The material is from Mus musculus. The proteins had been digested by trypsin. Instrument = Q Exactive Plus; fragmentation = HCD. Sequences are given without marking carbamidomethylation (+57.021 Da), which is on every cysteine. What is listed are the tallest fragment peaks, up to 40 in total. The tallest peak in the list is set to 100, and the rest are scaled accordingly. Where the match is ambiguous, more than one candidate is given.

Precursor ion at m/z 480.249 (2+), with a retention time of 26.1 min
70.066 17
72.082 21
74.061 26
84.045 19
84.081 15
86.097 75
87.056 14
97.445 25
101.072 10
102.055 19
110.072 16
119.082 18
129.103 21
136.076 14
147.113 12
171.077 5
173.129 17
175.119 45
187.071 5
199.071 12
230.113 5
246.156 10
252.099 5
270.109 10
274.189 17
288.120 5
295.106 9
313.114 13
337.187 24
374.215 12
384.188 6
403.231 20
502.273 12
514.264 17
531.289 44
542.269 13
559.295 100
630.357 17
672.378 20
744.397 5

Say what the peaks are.
175.119 -> y1, 246.156 -> y2, 374.215 -> y3, 502.273 -> y4, 559.295 -> y5, 672.378 -> y6, 187.071 -> b2, 288.120 -> b3, 542.269 -> y5-NH3, 270.109 -> b3-H2O, 102.055 -> a1, 74.061 -> Imm-T, 84.045 -> Imm-E-H2O, 86.097 -> Imm-L/I, 101.072 -> Imm-Q

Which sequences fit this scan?
EGTLGQQAR (very high, 99%)

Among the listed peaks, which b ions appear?
b2 and b3.

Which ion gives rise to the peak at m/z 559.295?
The signal at m/z 559.295 corresponds to y5, namely the last 5 residues (GQQAR), charge 1+.

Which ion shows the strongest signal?
The peak at m/z 559.295 is assigned to y5, which represents the last 5 residues (GQQAR), charge 1+.